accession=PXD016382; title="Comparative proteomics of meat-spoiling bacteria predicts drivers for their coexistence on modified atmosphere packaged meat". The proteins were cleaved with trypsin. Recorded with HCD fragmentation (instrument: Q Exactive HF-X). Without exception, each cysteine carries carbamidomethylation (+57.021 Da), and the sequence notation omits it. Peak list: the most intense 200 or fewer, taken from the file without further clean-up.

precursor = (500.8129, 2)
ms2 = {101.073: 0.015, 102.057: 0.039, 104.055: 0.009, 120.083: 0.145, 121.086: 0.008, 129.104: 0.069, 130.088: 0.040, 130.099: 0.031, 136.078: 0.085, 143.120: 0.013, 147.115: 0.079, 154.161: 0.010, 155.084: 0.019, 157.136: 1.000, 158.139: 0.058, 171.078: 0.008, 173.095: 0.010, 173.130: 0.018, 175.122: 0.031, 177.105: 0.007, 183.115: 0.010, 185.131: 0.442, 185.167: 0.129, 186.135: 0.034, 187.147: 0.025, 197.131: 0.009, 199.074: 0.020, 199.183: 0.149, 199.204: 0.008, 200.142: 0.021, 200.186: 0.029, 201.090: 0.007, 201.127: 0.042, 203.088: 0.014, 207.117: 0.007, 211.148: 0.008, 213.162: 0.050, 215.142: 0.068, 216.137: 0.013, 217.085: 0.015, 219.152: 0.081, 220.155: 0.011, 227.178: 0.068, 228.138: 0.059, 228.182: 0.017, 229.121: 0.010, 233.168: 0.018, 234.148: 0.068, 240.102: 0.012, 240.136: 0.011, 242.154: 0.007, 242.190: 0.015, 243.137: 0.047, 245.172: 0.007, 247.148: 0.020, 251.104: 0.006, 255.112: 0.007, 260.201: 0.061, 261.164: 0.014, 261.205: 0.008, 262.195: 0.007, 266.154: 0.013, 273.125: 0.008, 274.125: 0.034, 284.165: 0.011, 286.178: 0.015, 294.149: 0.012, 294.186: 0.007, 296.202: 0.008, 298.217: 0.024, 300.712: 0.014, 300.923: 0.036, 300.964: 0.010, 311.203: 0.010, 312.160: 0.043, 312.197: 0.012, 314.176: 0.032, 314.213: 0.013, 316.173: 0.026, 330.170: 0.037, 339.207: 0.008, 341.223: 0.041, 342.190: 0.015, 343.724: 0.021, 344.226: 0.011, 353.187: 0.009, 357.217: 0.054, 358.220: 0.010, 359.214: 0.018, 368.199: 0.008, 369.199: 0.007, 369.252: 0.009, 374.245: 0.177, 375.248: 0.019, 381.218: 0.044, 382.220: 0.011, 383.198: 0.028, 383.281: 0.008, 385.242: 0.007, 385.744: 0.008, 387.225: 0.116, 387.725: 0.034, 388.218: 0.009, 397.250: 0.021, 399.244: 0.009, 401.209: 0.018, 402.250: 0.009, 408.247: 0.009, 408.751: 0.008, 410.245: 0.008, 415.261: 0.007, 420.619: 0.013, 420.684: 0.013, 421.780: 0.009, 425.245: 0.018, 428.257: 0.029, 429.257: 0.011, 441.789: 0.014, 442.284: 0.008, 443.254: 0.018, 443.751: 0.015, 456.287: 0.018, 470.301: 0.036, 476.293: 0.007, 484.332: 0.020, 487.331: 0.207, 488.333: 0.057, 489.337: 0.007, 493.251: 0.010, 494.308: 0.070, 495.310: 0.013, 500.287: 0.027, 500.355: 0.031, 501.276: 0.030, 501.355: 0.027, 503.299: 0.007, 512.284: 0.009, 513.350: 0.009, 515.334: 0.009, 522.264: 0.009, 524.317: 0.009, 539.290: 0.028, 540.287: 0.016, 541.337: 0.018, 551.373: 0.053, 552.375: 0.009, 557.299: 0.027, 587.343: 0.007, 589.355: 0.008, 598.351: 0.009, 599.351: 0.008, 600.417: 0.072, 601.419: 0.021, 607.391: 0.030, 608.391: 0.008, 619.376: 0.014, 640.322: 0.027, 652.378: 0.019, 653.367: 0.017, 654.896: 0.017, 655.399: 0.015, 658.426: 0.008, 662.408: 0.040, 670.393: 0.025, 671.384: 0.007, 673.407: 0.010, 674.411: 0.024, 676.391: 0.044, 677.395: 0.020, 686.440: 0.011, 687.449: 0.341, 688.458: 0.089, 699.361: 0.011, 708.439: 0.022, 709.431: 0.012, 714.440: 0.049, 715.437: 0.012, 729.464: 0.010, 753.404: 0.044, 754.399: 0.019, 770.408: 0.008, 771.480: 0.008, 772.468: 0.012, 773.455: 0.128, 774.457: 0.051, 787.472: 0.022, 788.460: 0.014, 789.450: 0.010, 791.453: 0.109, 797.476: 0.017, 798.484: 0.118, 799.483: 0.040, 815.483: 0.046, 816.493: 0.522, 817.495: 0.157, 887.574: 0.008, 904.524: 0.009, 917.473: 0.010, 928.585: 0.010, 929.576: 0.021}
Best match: ALESILNLK 99%
Modified residues: none
Formula: C45H81N11O14
Calculated mass: 999.5964 Da
Explained intensity: 60%
Backbone bonds with an ion: 8 of 8
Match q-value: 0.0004
Source protein: Methylenetetrahydrofolate--tRNA-(uracil-5-)-methyltransferase TrmFO (trmFO, A0AAW8RB94)
Neutral mass: 999.611 Da
Fragment matches:
102.057  immonium E
129.104  y(1)-18
130.088  y(1)-17
147.115  y(1)
157.136  a(2)
158.139  a(2) M+1
173.130  int SI-28
183.115  int SI-18
185.131  b(2)
186.135  b(2) M+1
199.074  int ES-18
199.183  int IL-28
200.142  int LN-28
200.186  int IL-28 M+1
201.127  int SI
215.142  int LE-28
217.085  int ES
227.178  int IL
228.138  int LN
228.182  int IL M+1
242.190  y(2)-18
243.137  int LE
260.201  y(2)
261.205  y(2) M+1
286.178  a(3)
296.202  int SIL-18
300.712  y(5)(2+)
312.160  int LES-18
314.176  b(3)
314.213  int SIL
330.170  int LES
341.223  int ILN
357.217  y(3)-17
358.220  y(3)-17 M+1
374.245  y(3)
375.248  y(3) M+1
383.198  b(4)-18
401.209  b(4)
428.257  int SILN
429.257  int SILN M+1
443.254  int LESI
456.287  y(8)-18(2+)
470.301  y(4)-17
487.331  y(4)
488.333  y(4) M+1
489.337  y(4) M+2
600.417  y(5)
601.419  y(5) M+1
687.449  y(6)
688.458  y(6) M+1
798.484  y(7)-18
799.483  y(7)-18 M+1
816.493  y(7)
817.495  y(7) M+1
929.576  y(8)